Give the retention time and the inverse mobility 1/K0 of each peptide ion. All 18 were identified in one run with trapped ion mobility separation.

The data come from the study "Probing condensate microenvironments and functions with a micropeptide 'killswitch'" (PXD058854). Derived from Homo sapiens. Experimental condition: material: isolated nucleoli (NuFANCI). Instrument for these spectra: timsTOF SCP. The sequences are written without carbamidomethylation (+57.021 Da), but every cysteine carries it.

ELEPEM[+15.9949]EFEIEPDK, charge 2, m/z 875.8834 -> 1/K0 1.068, RT 36.7 min
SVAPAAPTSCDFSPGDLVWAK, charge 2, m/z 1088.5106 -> 1/K0 1.219, RT 46.5 min
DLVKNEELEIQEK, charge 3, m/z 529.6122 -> 1/K0 0.815, RT 28.6 min
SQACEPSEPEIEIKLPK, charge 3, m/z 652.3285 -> 1/K0 0.909, RT 36.7 min
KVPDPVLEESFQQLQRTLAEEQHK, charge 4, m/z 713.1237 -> 1/K0 0.943, RT 48.8 min
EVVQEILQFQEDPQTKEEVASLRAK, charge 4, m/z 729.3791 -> 1/K0 0.962, RT 43.1 min
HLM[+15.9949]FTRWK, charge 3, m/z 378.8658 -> 1/K0 0.695, RT 22.2 min
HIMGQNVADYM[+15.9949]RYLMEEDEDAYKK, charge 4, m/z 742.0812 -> 1/K0 0.940, RT 48.4 min
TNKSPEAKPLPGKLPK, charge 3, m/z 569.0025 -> 1/K0 0.858, RT 15.5 min
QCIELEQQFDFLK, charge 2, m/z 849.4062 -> 1/K0 1.072, RT 48.8 min
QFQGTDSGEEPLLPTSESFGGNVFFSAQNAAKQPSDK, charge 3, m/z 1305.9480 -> 1/K0 1.150, RT 49.2 min
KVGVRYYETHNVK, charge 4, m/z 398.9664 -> 1/K0 0.726, RT 13.1 min
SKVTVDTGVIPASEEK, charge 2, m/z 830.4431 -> 1/K0 1.060, RT 24.7 min
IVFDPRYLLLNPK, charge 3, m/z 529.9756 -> 1/K0 0.825, RT 53.0 min
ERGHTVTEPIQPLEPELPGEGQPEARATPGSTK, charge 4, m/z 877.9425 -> 1/K0 1.063, RT 33.2 min
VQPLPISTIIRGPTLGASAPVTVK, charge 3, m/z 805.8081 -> 1/K0 0.980, RT 50.6 min
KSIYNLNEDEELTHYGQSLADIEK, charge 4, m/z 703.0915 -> 1/K0 0.915, RT 40.9 min
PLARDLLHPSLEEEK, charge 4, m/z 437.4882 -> 1/K0 0.794, RT 31.0 min